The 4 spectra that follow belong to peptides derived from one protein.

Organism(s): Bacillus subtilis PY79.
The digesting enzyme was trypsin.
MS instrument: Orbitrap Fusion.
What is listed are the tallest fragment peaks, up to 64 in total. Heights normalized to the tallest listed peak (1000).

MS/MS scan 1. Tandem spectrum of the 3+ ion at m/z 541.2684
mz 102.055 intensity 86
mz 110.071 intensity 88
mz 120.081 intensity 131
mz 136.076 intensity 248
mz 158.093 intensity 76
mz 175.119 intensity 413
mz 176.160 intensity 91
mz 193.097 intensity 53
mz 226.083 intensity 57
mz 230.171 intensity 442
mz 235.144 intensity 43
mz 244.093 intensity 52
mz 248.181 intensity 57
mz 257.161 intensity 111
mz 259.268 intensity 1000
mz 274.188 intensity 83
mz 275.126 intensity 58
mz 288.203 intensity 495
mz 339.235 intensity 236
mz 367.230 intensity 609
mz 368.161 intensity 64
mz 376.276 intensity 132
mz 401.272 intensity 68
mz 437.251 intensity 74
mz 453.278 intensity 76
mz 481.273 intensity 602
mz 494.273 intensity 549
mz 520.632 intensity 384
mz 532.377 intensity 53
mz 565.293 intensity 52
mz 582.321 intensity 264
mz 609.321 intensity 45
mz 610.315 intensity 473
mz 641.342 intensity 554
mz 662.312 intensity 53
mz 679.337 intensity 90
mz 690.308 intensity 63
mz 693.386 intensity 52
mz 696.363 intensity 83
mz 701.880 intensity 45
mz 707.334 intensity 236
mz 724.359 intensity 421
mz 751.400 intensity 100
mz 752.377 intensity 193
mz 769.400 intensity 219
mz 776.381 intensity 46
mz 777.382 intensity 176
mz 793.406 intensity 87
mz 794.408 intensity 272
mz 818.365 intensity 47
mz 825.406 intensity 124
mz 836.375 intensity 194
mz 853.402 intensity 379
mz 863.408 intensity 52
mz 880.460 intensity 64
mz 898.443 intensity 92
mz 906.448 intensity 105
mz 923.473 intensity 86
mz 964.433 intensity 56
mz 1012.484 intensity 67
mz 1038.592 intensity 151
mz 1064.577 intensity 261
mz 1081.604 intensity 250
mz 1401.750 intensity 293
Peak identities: 102.055 imm. E, 110.071 imm. H, 120.081 imm. F, 136.076 imm. Y, 158.093 y1-NH3, 175.119 y1, 226.083 int. NE-H2O, 230.171 intact tag, 244.093 int. NE, 257.161 y2-NH3, 274.188 y2, 339.235 a1, 367.230 b1, 368.161 int. FGY, 437.251 y3, 453.278 a2, 481.273 b2, 494.273 y4, 582.321 a3, 610.315 b3, 641.342 y5, 696.363 a4, 707.334 b4-NH3, 724.359 b4, 752.377 y6-NH3, 769.400 y6, 825.406 a5, 836.375 b5-NH3, 853.402 b5, 898.443 y7, 964.433 b6-NH3, 1012.484 y8
First choice: [+229.1629]-HNENEQFGYVR, very high, 99%

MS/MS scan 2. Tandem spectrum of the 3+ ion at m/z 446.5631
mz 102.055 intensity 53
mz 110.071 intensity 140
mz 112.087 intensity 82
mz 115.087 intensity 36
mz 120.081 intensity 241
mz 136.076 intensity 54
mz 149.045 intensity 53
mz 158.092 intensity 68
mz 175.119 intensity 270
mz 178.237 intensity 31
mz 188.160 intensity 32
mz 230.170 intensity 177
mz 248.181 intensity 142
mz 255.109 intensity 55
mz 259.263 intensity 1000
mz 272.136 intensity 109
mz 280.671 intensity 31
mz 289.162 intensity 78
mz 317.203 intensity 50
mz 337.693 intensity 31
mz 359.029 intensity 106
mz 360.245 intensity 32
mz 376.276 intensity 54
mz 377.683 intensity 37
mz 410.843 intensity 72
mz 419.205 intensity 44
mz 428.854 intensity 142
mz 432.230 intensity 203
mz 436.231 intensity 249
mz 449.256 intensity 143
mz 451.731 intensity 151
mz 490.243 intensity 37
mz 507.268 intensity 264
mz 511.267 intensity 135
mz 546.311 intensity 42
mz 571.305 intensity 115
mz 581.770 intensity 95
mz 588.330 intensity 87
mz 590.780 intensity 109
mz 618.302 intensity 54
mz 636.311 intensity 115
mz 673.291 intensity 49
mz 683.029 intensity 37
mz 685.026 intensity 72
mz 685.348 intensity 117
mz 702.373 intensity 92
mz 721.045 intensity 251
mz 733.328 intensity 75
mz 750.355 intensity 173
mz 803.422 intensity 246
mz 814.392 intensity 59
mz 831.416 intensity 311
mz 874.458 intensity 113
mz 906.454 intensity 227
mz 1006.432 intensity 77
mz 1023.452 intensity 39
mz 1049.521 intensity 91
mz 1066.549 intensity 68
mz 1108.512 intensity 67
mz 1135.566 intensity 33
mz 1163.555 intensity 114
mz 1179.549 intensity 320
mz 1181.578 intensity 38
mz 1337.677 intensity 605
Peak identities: 102.055 imm. E, 112.087 imm. R-NH3, 120.081 imm. F, 158.092 y1-NH3, 175.119 y1, 230.170 intact tag, 272.136 y2-NH3, 289.162 y2, 317.203 b1, 419.205 y3-NH3, 432.230 b2, 436.231 y3, 451.731 b6²⁺, 490.243 y4-NH3, 507.268 y4, 571.305 b3-NH3, 588.330 b3, 618.302 y5-H2O, 636.311 y5, 685.348 b4-NH3, 702.373 b4, 733.328 y6-NH3, 750.355 y6, 803.422 a5, 814.392 b5-NH3, 831.416 b5, 906.454 y7, 1049.521 b7, 1337.677 parent
First choice: [+229.1629]-SDRNEAFNR, very high, 99%

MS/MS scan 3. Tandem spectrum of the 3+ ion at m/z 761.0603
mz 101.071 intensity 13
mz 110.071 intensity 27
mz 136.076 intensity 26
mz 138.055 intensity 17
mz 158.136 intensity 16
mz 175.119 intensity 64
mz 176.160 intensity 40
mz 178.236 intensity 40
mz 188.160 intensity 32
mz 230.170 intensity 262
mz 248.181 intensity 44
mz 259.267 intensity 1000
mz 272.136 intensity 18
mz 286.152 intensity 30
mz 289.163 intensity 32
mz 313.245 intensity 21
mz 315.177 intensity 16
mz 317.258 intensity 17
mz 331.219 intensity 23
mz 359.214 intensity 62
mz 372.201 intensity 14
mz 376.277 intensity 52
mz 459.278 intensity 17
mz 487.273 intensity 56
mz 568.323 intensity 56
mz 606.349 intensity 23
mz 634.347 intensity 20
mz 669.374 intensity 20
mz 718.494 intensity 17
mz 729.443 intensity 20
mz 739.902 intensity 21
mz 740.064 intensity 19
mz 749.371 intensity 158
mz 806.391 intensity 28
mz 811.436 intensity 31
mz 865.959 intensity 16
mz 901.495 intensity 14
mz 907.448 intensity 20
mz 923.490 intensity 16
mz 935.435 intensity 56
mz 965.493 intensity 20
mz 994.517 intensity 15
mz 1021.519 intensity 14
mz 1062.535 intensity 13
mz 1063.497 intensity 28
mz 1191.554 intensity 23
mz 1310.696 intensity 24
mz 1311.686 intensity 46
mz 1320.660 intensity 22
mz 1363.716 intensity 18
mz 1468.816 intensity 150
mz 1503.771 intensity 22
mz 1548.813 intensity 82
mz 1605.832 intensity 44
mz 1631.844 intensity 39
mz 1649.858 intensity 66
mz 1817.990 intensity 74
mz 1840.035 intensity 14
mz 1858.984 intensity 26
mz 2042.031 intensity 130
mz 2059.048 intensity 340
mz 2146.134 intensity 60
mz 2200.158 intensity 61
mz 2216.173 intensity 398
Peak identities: 101.071 imm. Q, 175.119 y1, 230.170 intact tag, 272.136 y2-NH3, 289.163 y2, 331.219 a1, 359.214 b1, 372.201 y3-CH4SO, 459.278 a2, 487.273 b2, 568.323 y5-CH4SO, 606.349 a3, 634.347 b3, 669.374 y6-CH4SO, 749.371 b4, 806.391 b5, 923.490 b12²⁺, 935.435 b6, 1063.497 b7, 1191.554 b8, 1468.816 y11-CH4SO, 1548.813 b9, 1631.844 b10-H2O, 1649.858 b10
First choice: [+229.1629]-EQFDGEQQK[+229.1629]TPVM[+15.9949]NR, very high, 99%

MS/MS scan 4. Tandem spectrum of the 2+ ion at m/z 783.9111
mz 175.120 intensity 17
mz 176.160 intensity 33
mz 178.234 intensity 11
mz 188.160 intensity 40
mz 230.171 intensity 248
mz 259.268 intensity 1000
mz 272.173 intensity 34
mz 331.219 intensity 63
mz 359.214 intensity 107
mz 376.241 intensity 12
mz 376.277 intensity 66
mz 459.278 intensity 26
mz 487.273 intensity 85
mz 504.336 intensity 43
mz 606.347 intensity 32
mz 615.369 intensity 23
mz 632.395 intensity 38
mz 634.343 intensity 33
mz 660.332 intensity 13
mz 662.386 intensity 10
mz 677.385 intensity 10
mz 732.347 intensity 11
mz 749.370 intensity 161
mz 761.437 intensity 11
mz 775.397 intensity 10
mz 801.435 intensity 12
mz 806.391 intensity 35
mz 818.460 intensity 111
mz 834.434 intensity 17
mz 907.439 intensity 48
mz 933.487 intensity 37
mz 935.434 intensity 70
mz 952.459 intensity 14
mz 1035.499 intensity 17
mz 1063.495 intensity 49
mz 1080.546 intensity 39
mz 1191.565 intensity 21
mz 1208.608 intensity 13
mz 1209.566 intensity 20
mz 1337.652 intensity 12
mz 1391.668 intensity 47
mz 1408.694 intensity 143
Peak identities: 230.171 intact tag, 331.219 a1, 359.214 b1, 376.277 y1, 459.278 a2, 487.273 b2, 504.336 y2, 606.347 a3, 615.369 y3-NH3, 632.395 y3, 634.343 b3, 732.347 b4-NH3, 749.370 b4, 761.437 y4, 775.397 parent-NH3²⁺, 801.435 y5-NH3, 806.391 b5, 818.460 y5, 907.439 a6, 933.487 y6, 935.434 b6, 1035.499 a7, 1063.495 b7, 1208.608 y8
First choice: [+229.1629]-EQFDGEQQK[+229.1629], very high, 99%

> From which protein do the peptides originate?
Uncharacterized lipoprotein YutC (yutC, O32128).

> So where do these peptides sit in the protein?
SDRNEAFNR (43-51), HNENEQFGYVR (52-62), EQFDGEQQK (66-74), EQFDGEQQKTPVMNR (66-80).

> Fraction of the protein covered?
The protein has 210 residues and they cover 35 of them (17%).